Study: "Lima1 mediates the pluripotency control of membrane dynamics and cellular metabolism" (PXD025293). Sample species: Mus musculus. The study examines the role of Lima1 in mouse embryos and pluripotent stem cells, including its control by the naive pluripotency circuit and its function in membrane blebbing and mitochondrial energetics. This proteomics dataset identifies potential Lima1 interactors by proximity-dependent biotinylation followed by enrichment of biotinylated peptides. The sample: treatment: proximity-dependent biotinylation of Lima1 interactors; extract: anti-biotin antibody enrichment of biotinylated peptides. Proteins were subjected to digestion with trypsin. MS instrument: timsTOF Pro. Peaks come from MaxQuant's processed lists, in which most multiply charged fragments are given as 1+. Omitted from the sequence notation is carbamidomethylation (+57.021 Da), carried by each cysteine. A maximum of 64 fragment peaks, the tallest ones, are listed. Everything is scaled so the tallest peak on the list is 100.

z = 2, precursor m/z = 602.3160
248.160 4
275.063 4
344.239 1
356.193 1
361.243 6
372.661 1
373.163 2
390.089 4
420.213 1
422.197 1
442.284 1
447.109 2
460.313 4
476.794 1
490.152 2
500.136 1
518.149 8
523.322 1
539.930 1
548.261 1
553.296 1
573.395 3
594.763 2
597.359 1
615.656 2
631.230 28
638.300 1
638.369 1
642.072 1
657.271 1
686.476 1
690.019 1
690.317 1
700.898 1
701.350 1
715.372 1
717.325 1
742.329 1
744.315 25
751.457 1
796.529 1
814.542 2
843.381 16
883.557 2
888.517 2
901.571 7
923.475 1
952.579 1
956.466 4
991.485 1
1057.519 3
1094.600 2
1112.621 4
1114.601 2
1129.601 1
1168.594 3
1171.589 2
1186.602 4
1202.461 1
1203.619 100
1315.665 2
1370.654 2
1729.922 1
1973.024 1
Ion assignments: 248.160 = y(2), 361.243 = y(3), 460.313 = y(4), 573.395 = y(5), 686.476 = y(6), 814.542 = y(8), 883.557 = y(9), 442.284 = y(9)²⁺, 390.089 = b(3), 447.109 = b(4), 518.149 = b(5), 631.230 = b(6), 744.315 = b(7), 843.381 = b(8), 956.466 = b(9), 1057.519 = b(10), 796.529 = y(8)-H2O, 500.136 = b(5)-H2O, 490.152 = a(5), 1203.619 = parent
Likeliest peptide: CCS(-18.01)GAIIVLTK
Conf.: highly likely
Modifications: dehydration on S3
Chemical formula: C51H90N14O15S2
Intensity explained: 75%
Cleavages seen: 9 of 10
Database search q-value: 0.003
Organism: Mus musculus
Neutral mass: 1202.617 Da
Residues the ladder does not order: none